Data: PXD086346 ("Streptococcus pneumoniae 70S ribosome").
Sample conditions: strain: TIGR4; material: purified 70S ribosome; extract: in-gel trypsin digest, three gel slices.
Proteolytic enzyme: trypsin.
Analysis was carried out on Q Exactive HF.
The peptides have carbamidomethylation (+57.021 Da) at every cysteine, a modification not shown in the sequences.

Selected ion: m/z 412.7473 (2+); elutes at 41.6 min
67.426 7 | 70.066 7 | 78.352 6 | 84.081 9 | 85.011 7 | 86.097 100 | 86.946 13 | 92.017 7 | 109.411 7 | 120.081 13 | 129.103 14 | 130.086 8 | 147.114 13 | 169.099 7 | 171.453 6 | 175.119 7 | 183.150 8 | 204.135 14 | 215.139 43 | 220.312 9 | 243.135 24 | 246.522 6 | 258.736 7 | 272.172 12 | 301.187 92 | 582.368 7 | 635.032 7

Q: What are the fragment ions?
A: y1 +K (147.114); y2 +G (204.135); y3 +P (301.187); y6 +API (582.368); b2 +IE (243.135); y1-H2O (129.103); y1-NH3 (130.086); a2 (215.139); int(AP) (169.099); imm. P (70.066); imm. K-NH3 (84.081); imm. L/I (86.097)

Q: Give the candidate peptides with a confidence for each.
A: IEAPIPGK
Estimated confidence: fairly confident
Competing matches: none close

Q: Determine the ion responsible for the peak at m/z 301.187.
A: What appears at m/z 301.187 is y3, namely the last 3 residues (PGK), charge 1+.

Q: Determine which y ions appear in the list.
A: y1, y2, y3 and y6.